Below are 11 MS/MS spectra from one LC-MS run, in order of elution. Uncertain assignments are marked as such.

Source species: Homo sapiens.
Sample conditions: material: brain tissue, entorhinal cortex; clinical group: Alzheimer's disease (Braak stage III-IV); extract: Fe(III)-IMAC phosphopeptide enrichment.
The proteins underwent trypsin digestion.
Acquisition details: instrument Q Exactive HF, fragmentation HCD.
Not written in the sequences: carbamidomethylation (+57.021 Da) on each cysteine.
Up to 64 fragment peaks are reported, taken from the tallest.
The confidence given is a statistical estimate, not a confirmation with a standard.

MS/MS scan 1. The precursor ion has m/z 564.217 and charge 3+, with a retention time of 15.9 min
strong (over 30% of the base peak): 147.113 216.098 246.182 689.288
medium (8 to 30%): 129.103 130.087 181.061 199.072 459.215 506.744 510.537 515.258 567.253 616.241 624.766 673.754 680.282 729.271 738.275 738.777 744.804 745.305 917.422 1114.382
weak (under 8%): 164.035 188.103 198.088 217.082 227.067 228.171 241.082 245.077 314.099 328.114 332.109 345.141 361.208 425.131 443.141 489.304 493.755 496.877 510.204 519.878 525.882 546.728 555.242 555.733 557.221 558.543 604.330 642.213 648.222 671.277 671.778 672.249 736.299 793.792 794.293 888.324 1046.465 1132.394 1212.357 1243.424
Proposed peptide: SQEDSEDS[+79.9663]EDKDVK
Reliability: 95%
Protein's organism: Homo sapiens | Neutral mass: 1689.629 Da
Ion assignments: 129.103 y1-H2O+; 130.087 y1-NH3+; 147.113 y1+; 188.103 a2+; 198.088 b2-H2O+; 199.072 b2-NH3+; 216.098 b2+; 217.082 int(SE); 227.067 int(ED-H2O); 228.171 y2-H2O+; 245.077 int(ED); 246.182 y2+; 314.099 int(EDS-H2O); 328.114 b3-NH3+; 332.109 int(EDS); 345.141 b3+; 361.208 y3+; 443.141 b4-NH3+; 459.215 y8-H3PO4++; 489.304 y4+; 558.543 p-NH3+++; 567.253 y10-H3PO4++; 604.330 y5+; 616.241 y10++; 624.766 y11-H3PO4++; 673.754 y11++; 689.288 y12-H3PO4++; 729.271 y12-H2O++; 738.275 y12++; 738.777 y12++ iso1; 793.792 y13-NH3++; 794.293 y13-NH3++ iso1; 917.422 y8-H3PO4+; 1046.465 y9-H3PO4+

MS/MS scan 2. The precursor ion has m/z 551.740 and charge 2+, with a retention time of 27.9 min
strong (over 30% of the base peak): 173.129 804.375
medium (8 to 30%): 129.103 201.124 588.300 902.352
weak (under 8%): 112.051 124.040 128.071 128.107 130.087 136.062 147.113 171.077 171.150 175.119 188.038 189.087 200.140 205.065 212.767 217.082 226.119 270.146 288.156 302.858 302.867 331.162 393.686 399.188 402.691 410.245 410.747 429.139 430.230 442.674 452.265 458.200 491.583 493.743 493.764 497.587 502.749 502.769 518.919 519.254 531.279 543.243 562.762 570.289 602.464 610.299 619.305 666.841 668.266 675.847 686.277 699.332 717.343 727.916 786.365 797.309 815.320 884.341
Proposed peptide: SISEGTVS[+79.9663]DK
Reliability: 99%
Protein's organism: Homo sapiens | Neutral mass: 1101.465 Da
Ion assignments: 129.103 y1-H2O+; 130.087 y1-NH3+; 147.113 y1+; 173.129 a2+; 189.087 int(SE-CO); 201.124 b2+; 217.082 int(SE); 270.146 b3-H2O+; 288.156 b3+; 331.162 y3-H3PO4+; 399.188 b4-H2O+; 402.691 y8-H3PO4++; 429.139 y3+; 430.230 y4-H3PO4+; 442.674 y8-H2O++; 502.749 p-H3PO4++; 531.279 y5-H3PO4+; 588.300 y6-H3PO4+; 668.266 y6-H2O+; 686.277 y6+; 717.343 y7-H3PO4+; 797.309 y7-H2O+; 804.375 y8-H3PO4+; 815.320 y7+; 884.341 y8-H2O+; 902.352 y8+

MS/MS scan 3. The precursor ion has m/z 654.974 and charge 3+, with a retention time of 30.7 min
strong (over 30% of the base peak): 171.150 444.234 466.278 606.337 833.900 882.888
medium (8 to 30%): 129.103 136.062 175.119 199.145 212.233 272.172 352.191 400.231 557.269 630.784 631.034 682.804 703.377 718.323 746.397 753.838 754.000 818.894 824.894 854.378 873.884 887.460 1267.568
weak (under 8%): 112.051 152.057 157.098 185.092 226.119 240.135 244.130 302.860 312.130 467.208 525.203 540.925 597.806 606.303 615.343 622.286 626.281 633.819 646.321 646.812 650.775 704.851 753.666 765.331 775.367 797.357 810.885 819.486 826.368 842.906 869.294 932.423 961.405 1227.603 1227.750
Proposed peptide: VVGGGSAAGEGEARPST[+79.9663]PQR
Reliability: 75%
Alternative assignments: VVGGGSAAGEGEARPS[+79.9663]TPQR, probability 25%
The peaks do not settle the modification site.
Protein's organism: Homo sapiens | Neutral mass: 1961.900 Da
Ion assignments (best match): 129.103 int(VG-CO); 157.098 int(VG); 171.150 a2+; 175.119 y1+; 185.092 int(PS); 199.145 b2+; 226.119 int(PQ); 400.231 y3+; 633.819 y12-H3PO4++; 682.804 y12++; 704.851 y14-H3PO4++; 718.323 y13++; 753.838 y14++; 765.331 y6+; 797.357 y15++; 833.900 y18-H3PO4++; 854.378 y17++; 873.884 y18-H2O++; 882.888 y18++; 932.423 y19++

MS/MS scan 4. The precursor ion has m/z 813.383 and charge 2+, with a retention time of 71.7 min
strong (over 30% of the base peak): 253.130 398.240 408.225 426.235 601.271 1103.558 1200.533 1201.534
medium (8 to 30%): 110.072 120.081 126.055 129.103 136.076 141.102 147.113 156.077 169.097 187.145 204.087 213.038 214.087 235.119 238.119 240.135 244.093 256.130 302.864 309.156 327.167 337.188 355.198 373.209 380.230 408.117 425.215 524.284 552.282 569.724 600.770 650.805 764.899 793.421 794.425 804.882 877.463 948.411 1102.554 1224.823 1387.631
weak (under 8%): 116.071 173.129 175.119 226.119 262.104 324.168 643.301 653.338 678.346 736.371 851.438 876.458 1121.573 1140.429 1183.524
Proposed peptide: APASVPET[+79.9663]PTAVTAPH
Reliability: 99%
Protein's organism: Homo sapiens | Neutral mass: 1624.751 Da
Ion assignments: 110.072 H immonium; 141.102 a2+; 156.077 y1+; 169.097 b2+; 235.119 y2-H2O+; 238.119 int(PAS-H2O); 240.135 b3+; 253.130 y2+; 256.130 int(PAS); 309.156 b4-H2O+; 324.168 y3+; 327.167 b4+; 355.198 int(PASV); 373.209 int(TAVT); 398.240 a5+; 408.117 int(PET[+79.9663]); 408.225 b5-H2O+; 425.215 y4+; 426.235 b5+; 524.284 y5+; 600.770 y11++; 793.421 y8+; 876.458 y9-H3PO4+; 877.463 y9-H3PO4+ iso1; 1102.554 y11-H3PO4+; 1200.533 y11+

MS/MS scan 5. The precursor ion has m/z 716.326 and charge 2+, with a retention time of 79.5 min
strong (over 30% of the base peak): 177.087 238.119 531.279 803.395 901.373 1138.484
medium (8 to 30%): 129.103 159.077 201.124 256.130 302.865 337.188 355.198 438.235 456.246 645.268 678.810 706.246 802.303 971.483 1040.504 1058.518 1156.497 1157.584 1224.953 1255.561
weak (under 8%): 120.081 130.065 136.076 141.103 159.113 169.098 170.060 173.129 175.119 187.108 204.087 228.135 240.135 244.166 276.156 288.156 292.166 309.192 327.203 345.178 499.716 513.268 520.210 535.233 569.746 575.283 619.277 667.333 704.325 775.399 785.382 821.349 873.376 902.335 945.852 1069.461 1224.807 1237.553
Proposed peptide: KYS[+79.9663]DVEVPASVTG
Reliability: 99%
Protein's organism: Homo sapiens | Neutral mass: 1430.637 Da
Ion assignments: 136.076 Y immonium; 141.103 int(PA-CO); 159.077 y2-H2O+; 159.113 int(SV-CO); 169.098 int(PA); 173.129 int(VT-CO); 177.087 y2+; 187.108 int(SV); 201.124 int(VT); 238.119 int(PAS-H2O); 256.130 int(PAS); 276.156 y3+; 288.156 int(SVT); 292.166 b2+; 345.178 y4-H2O+; 355.198 int(VPAS); 456.246 int(PASVT); 499.716 b8++; 513.268 y6-H2O+; 531.279 y6+; 535.233 b9++; 569.746 b10-H2O++; 575.283 b5-H3PO4+; 619.277 b11-H2O++; 667.333 p-H3PO4++; 678.810 b12++; 704.325 b6-H3PO4+; 802.303 b6+; 803.395 b7-H3PO4+; 873.376 a7+; 901.373 b7+; 971.483 b9-H3PO4+; 1058.518 b10-H3PO4+; 1069.461 b9+; 1138.484 b10-H2O+; 1156.497 b10+; 1157.584 b11-H3PO4+; 1237.553 b11-H2O+; 1255.561 b11+

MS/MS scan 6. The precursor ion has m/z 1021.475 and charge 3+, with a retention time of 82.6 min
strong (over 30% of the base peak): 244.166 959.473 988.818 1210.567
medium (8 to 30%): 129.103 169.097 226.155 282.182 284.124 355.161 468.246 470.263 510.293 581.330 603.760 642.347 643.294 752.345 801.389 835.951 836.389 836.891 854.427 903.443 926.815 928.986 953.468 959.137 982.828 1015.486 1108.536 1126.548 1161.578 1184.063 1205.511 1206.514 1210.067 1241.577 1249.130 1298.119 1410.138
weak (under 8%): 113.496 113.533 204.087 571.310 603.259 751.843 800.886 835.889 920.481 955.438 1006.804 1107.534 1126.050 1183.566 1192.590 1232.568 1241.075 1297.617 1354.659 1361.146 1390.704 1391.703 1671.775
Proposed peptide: TPDSLEPSPLKES[+79.9663]PCRDSLESSPVEPK with an M+1 precursor
Reliability: 20%
Alternative assignments: TPDSLEPSPLKESPCRDSLESS[+79.9663]PVEPK with an M+1 precursor, probability 20%; TPDSLEPS[+79.9663]PLKESPCRDSLESSPVEPK with an M+1 precursor, probability 10%; TPDSLEPSPLKESPCRDSLES[+79.9663]SPVEPK with an M+1 precursor, probability 5%
The peaks do not settle the modification site.
Neutral mass: 3061.403 Da (M+1 peak)
Ion assignments (best match): 129.103 y1-H2O+; 226.155 y2-H2O+; 244.166 y2+; 643.294 b6+; 800.886 y14++; 801.389 y14++ iso1; 854.427 y8-H2O+; 1210.067 y21++; 1210.567 y21++ iso1

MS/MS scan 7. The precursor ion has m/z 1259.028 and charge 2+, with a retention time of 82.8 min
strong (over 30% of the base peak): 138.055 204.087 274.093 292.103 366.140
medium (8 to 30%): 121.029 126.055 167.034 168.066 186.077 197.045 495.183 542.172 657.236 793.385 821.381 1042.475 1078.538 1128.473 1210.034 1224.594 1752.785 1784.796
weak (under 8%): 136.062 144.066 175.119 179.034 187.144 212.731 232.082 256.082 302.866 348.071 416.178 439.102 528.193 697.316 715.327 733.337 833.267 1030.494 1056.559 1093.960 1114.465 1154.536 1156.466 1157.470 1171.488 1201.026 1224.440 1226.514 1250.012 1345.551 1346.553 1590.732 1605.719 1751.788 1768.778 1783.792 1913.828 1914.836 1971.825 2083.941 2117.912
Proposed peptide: TLSQSSESGT[+79.9663]LSSGPPGHTMEVSC with an M+1 precursor
Reliability: 30%
Alternative assignments: TLSQSSES[+79.9663]GTLSSGPPGHTMEVSC with an M+1 precursor, probability 15%; TLSQSSESGTLS[+79.9663]SGPPGHTMEVSC with an M+1 precursor, probability 10%
The peaks do not settle the modification site.
Neutral mass: 2516.041 Da (M+1 peak)
Ion assignments (best match): 187.144 a2+; 715.327 b7-H2O+; 733.337 b7+; 1114.465 y10+; 1171.488 b11+; 1250.012 p-NH3++; 1345.551 b13+; 1346.553 b13+ iso1

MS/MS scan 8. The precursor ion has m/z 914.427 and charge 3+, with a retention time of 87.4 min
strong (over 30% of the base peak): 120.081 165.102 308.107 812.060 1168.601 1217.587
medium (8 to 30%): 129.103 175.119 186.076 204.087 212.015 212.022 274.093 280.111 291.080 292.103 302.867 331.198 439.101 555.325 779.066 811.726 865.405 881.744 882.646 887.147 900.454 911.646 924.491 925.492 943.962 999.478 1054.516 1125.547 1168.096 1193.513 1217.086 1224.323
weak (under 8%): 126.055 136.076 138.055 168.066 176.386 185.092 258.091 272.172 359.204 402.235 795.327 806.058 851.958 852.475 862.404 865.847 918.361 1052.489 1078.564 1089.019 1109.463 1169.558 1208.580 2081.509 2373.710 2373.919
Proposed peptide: FCPSSFQSPTRPPLAS[+79.9663]PTHYAPSK with an M+1 precursor
Reliability: 40%
Alternative assignments: FCPSSFQS[+79.9663]PTRPPLASPTHYAPSK with an M+1 precursor, probability 15%
The peaks do not settle the modification site.
Neutral mass: 2740.259 Da (M+1 peak)
Ion assignments (best match): 120.081 F immonium; 129.103 y1-H2O+; 136.076 Y immonium; 280.111 a2+; 308.107 b2+; 331.198 y3+; 402.235 y4+; 811.726 y22+++; 812.060 y22+++ iso1; 900.454 y8+; 943.962 y17++; 999.478 y18-NH3++; 1168.096 y22-H3PO4++; 1168.601 y22-H3PO4++ iso1; 1208.580 y22-NH3++; 1217.086 y22++; 1217.587 y22++ iso1

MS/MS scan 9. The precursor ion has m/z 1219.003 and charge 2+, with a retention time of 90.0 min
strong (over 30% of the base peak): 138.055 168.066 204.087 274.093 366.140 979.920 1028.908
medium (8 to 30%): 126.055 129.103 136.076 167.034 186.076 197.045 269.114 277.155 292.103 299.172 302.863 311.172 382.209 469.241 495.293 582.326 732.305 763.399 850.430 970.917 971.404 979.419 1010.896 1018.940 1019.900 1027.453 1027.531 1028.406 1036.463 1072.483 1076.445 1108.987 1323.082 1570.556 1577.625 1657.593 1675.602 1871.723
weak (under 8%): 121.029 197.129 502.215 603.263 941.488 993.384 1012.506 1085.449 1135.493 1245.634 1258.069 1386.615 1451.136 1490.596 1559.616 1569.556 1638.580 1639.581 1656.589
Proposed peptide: DKEETEGNESS[+79.9663]EATSPVNAIYS
Reliability: 45%
Alternative assignments: DKEETEGNES[+79.9663]SEATSPVNAIYS, probability 35%
The peaks do not settle the modification site.
Protein's organism: Homo sapiens | Neutral mass: 2435.991 Da
Ion assignments (best match): 136.076 Y immonium; 269.114 y2+; 502.215 b4+; 603.263 b5+; 732.305 b6+; 763.399 y7+; 850.430 y8+; 979.419 b19-H3PO4++; 1019.900 b19-NH3++; 1028.406 b19++; 1569.556 b14-H2O+; 1570.556 b14-NH3+; 1656.589 b15-H2O+; 1657.593 b15-H2O+ iso1

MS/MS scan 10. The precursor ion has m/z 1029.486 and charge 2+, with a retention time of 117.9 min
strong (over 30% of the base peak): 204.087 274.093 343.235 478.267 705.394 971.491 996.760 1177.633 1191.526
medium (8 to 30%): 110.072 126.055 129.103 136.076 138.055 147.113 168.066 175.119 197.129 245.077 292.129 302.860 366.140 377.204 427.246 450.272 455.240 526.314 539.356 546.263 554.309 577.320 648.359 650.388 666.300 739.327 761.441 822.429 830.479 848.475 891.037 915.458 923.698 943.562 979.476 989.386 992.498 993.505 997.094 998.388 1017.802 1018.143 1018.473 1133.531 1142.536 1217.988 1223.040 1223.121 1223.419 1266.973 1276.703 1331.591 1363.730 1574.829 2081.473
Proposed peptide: TAGSS[+79.9663]PNSVSELSLASLTEK
Reliability: 85%
Protein's organism: Homo sapiens | Neutral mass: 2056.957 Da
Ion assignments: 129.103 y1-H2O+; 147.113 y1+; 377.204 y3+; 577.320 y5+; 648.359 y6+; 761.441 y7+; 822.429 y16-H3PO4++; 848.475 y8+; 1177.633 y11+; 1276.703 y12+; 1363.730 y13+; 1574.829 y15+

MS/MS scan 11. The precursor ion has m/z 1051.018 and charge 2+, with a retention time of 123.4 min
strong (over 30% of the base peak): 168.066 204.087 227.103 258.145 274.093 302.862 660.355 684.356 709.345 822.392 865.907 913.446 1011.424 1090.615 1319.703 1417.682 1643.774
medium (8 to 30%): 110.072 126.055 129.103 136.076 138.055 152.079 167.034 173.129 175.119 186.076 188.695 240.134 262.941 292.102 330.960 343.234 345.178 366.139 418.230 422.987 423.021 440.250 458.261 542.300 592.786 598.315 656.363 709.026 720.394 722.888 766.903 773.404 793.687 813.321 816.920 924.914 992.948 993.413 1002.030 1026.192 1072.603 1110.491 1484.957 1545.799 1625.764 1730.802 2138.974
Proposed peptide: SIGISPEPPLVPTPMS[+79.9663]PSSK
Reliability: 90%
Neutral mass: 2100.021 Da
Ion assignments: 129.103 y1-H2O+; 173.129 a2+; 227.103 int(PE); 240.134 b3-H2O+; 258.145 b3+; 418.230 y4+; 440.250 b5-H2O+; 458.261 b5+; 656.363 a7+; 660.355 y13-H3PO4++; 684.356 b7+; 709.345 y13++; 773.404 y15-H3PO4++; 813.321 y7+; 816.920 y16-H3PO4++; 822.392 y15++; 865.907 y16++; 913.446 y9-H3PO4+; 993.413 y9-H2O+; 1002.030 p-H3PO4++; 1011.424 y9+; 1072.603 b11-H2O+; 1090.615 b11+; 1110.491 y10+; 1319.703 y13-H3PO4+; 1417.682 y13+; 1545.799 y15-H3PO4+; 1625.764 y15-H2O+; 1643.774 y15+; 1730.802 y16+